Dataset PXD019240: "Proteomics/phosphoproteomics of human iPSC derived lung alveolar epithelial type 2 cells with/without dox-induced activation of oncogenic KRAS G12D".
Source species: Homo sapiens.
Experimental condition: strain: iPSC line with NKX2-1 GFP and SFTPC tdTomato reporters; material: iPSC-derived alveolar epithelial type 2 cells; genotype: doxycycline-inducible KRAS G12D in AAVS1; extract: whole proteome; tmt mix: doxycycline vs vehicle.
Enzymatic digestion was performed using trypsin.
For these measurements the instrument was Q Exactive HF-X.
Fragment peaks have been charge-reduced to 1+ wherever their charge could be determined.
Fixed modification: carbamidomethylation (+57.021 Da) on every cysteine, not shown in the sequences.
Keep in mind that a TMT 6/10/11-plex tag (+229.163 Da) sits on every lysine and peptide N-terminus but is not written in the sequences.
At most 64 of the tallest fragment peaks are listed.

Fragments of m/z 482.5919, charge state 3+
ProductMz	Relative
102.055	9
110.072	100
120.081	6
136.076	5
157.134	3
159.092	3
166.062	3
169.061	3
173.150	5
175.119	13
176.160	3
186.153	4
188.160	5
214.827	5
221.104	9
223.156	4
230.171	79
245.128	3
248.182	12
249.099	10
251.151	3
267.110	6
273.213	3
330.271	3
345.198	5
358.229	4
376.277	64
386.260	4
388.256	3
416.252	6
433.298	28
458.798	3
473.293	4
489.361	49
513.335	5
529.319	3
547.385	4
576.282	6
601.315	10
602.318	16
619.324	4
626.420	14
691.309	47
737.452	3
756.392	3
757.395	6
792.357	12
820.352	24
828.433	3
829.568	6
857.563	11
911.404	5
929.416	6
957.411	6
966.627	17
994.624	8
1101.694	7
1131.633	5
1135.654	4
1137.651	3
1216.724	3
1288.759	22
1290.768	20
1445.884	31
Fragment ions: 102.055 is Imm-E; 110.072 is Imm-H; 159.092 is Imm-W; 223.156 is int. HL-CO; 230.171 is tag ion; 249.099 is int. EH-H2O; 251.151 is int. HL; 267.110 is int. EH; 376.277 is y1; 388.256 is a1; 416.252 is b1; 489.361 is y2; 576.282 is b2; 626.420 is y3; 691.309 is b3; 737.452 is y4-H2O; 792.357 is a4; 820.352 is b4; 929.416 is a5; 957.411 is b5
Call: WCN[+0.9840]EHLK
Probability correct: 99%
Alternative assignments: nothing close
Elemental formula: C59[13C]8H102N14[15N]2O17S
Calculated monoisotopic mass: 1444.7539 Da
Mass error: +0.0 ppm
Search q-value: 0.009
Neutral mass: 1444.754 Da
Residues whose order the peaks leave open: none